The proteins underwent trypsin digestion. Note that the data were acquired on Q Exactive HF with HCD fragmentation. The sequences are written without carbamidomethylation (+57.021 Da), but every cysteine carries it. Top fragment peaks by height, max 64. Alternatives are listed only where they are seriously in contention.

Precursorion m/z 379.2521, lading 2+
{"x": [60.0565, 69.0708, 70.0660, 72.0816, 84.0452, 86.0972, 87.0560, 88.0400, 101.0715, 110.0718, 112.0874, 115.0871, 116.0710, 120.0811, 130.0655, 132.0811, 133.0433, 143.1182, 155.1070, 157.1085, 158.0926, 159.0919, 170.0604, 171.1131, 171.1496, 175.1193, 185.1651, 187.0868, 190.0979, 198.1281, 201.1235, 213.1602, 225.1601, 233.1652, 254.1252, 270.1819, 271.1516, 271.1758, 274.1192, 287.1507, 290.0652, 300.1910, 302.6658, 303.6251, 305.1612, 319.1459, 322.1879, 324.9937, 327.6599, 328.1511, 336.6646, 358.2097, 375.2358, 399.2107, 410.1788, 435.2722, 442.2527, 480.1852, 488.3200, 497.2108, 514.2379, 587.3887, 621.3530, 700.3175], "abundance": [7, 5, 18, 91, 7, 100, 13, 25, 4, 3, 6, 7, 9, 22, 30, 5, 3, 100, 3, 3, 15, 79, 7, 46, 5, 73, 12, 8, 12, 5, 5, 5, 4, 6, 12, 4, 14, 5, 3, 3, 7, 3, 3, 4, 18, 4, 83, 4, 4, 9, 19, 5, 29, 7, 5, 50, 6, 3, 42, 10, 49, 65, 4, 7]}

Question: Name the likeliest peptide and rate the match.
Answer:
  AVVLSLR - good, 95%

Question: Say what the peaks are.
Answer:
- a2, 143.12
- Imm-L/I, 86.10
- Imm-V, 72.08
- y1, 175.12
- y5, 587.39
- b2, 171.11
- y4, 488.32
- y3, 375.24
- y1-NH3, 158.09
- int. VL-CO, 185.17
- Imm-R-NH3, 112.09
- y3-NH3, 358.21
- int. VL, 213.16
- y2-NH3, 271.18
- int. LS, 201.12
- b3, 270.18
- y1-H2O, 157.11
- int. VLS, 300.19

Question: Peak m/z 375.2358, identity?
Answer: The peak at m/z 375.2358 is assigned to y3, which represents the last 3 residues (SLR), charge 1+.

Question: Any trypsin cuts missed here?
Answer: None present.